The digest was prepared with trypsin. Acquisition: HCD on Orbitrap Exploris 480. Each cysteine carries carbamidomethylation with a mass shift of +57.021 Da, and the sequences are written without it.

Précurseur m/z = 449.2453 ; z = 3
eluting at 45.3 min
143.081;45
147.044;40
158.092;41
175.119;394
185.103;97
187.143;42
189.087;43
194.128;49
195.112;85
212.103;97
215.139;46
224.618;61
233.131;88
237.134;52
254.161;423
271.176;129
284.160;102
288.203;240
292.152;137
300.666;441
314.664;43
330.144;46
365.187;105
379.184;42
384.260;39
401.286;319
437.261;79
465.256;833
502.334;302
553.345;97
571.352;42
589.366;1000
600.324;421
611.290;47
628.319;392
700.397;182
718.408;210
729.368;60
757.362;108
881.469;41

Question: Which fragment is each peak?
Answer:
* 175.12 = y1
* 288.20 = y2
* 401.29 = y3
* 502.33 = y4
* 589.37 = y5
* 718.41 = y6
* 881.47 = y7
* 254.16 = b2
* 465.26 = b4
* 233.13 = b4²⁺
* 628.32 = b5
* 314.66 = b5²⁺
* 757.36 = b6
* 379.18 = b6²⁺
* 158.09 = y1-NH3
* 271.18 = y2-NH3
* 384.26 = y3-NH3
* 571.35 = y5-H2O
* 700.40 = y6-H2O
* 237.13 = b2-NH3
* 224.62 = b4-NH3²⁺
* 611.29 = b5-NH3
* 437.26 = a4
* 600.32 = a5
* 729.37 = a6
* 187.14 = internal TL-CO
* 189.09 = internal ST
* 212.10 = internal PN
* 215.14 = internal TL

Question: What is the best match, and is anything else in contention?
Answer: PRPNYESTLIR
Conf.: confident
Runners-up: none found

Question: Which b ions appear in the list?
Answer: b2, b4, b5 and b6.

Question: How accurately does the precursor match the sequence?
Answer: The calculated m/z is 449.2456, so the error is -0.7 ppm.

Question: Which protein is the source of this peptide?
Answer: Na+/K+ ATPase beta subunit (A4LAB0, Doryteuthis pealeii), residues 97 to 107.

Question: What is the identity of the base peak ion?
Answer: The signal at m/z 589.366 corresponds to y5, namely the last 5 residues (STLIR), charge 1+.